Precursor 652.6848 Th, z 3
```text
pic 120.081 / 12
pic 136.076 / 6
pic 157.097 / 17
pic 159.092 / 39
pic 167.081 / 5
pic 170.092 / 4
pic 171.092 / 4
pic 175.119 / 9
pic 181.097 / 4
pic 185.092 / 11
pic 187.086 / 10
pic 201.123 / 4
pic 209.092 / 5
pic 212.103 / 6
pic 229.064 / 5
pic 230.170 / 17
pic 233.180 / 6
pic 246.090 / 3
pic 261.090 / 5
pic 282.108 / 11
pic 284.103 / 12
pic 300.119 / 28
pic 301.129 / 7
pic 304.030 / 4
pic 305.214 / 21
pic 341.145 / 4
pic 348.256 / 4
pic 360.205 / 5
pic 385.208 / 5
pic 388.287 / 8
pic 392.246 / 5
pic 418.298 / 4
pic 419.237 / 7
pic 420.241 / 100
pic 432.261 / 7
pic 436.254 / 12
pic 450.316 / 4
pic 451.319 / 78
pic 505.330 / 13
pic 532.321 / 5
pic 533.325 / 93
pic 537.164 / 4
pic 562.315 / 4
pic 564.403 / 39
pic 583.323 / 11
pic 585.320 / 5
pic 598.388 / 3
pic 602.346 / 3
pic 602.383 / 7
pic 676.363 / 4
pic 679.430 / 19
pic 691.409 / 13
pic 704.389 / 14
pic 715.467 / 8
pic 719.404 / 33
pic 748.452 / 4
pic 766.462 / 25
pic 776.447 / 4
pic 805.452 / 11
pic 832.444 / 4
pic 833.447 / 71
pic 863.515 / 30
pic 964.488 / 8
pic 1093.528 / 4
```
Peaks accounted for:
| m/z | ion |
|---|---|
| 157.097 | PS-CO internal |
| 159.092 | immonium W |
| 167.081 | PS-H2O internal |
| 185.092 | PS internal |
| 246.090 | NM internal |
| 261.090 | ME internal |
| 282.108 | PSD-H2O internal |
| 300.119 | PSD internal |
| 301.129 | WN internal |
| 305.214 | cleaved tag |
| 392.246 | a1 |
| 420.241 | b1 |
| 432.261 | y5++ |
| 451.319 | y1 |
| 505.330 | a2 |
| 533.325 | b2 |
| 564.403 | y2 |
| 679.430 | y3 |
| 691.409 | a3 |
| 719.404 | b3 |
| 748.452 | y4-H2O |
| 766.462 | y4 |
| 805.452 | a4 |
| 833.447 | b4 |
| 863.515 | y5 |
| 964.488 | b5 |
| 1093.528 | b6 |
Putative peptide: [TMTpro]-DIWNMEPSDLK[TMTpro]
Confidence: almost certain, 99%
PTMs: a TMTpro tag on the N-terminus and a TMTpro tag on K11
Calculated mass: 1955.0319 Da
Backbone bonds with an ion: 10 of 10
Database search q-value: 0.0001
Protein: Glycogen phosphorylase, liver form (Pygl, P09811)
Measured neutral mass: 1955.033 Da

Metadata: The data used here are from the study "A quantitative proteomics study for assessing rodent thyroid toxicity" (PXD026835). The sample was obtained from Rattus norvegicus. Sample conditions: strain: Wistar (RjHan:WI), male; material: liver; fraction: 2. The proteins were cleaved with trypsin. Acquisition: HCD on Q Exactive HF.